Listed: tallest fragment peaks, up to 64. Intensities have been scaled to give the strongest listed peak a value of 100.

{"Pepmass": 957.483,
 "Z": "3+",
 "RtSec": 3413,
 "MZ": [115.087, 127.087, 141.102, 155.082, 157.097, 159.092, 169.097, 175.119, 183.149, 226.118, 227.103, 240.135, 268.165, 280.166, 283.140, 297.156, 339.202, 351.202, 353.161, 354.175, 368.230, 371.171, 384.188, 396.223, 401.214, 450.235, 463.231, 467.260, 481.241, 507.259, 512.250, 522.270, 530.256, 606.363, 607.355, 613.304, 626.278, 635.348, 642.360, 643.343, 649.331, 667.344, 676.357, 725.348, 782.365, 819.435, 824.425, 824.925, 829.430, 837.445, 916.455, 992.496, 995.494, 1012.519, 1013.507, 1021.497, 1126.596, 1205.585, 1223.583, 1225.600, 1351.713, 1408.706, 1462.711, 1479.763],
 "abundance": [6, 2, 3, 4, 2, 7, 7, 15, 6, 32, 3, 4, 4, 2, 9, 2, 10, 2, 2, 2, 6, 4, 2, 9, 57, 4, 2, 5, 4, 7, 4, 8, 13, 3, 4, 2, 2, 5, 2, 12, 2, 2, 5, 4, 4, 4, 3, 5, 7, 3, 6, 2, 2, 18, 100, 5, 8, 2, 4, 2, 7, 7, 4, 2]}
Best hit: GSSPLGPAGLGAEEPAAGPQLPSWLQ(deam)PER
Match confidence: confident
Elemental formula: C127H196N34O42
Calculated mass: 2869.4246 Da
Bonds covered: 14 of 28
Protein's organism: Homo sapiens
Observed mass: 2869.427 Da
Residues whose order the peaks leave open: G1-A8, G9-L10, G11-E14, P15-A16, P19-Q20, P27-E28
Marked peaks:
internal GP-CO: 127.087
internal PA-CO: 141.102
internal GP: 155.082
imm(W): 159.092
internal PA: 169.097
y1+: 175.119
internal PQ: 226.118
internal EP: 227.103
internal PAA: 240.135
internal PLG: 268.165
internal GPQ: 283.140
internal PAAG: 297.156
internal PQL: 339.202
internal PSW-H2O: 353.161
internal PSW: 371.171
y3-NH3+: 384.188
internal GPQL: 396.223
y3+: 401.214
internal PAGLGA: 467.260
b6-H2O+: 481.241
y8++: 507.259
y4-H2O+: 512.250
internal PAAGPQ: 522.270
y4+: 530.256
internal PSWLQ(deam): 613.304
y5+: 643.343
b8-H2O+: 649.331
b8+: 667.344
y11++: 676.357
b10-H2O+: 819.435
y15++: 824.425
y15++ isotope: 824.925
y6+: 829.430
b10+: 837.445
y7+: 916.455
y8-H2O+: 995.494
y8+: 1013.507
y9+: 1126.596
b14-H2O+: 1205.585
b14+: 1223.583
y11+: 1351.713
y12+: 1408.706
b17+: 1462.711
y13+: 1479.763

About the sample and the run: The sample derives from Homo sapiens. Peptides were produced with trypsin as the protease. Fragmentation = HCD.